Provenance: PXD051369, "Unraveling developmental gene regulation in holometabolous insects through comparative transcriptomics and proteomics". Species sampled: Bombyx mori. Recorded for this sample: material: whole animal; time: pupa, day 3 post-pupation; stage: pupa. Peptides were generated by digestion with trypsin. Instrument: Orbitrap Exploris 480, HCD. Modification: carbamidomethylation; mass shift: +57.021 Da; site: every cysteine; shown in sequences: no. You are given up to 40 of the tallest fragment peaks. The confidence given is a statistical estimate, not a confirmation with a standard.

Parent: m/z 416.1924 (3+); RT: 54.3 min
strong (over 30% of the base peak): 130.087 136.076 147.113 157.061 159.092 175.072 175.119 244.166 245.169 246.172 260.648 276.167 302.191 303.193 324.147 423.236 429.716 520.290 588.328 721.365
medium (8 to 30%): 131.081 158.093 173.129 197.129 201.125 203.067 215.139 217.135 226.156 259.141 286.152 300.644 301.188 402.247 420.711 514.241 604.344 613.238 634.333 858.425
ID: SDWHSNPFTR, probability 99%
Formula: C55H75N17O17
Matched intensity: 48%
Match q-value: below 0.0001
Measured neutral mass: 1245.555 Da
Residues whose order the peaks leave open: S1-D2
Fragment ions:
158.093  y1-NH3
159.092  W immonium
175.072  a2
175.119  y1
203.067  b2
259.141  y2-NH3
260.648  y4++
276.167  y2
324.147  internal WH
420.711  y7-H2O++
423.236  y3
429.716  y7++
514.241  y8-NH3++
520.290  y4
613.238  b5
634.333  y5
721.365  y6
858.425  y7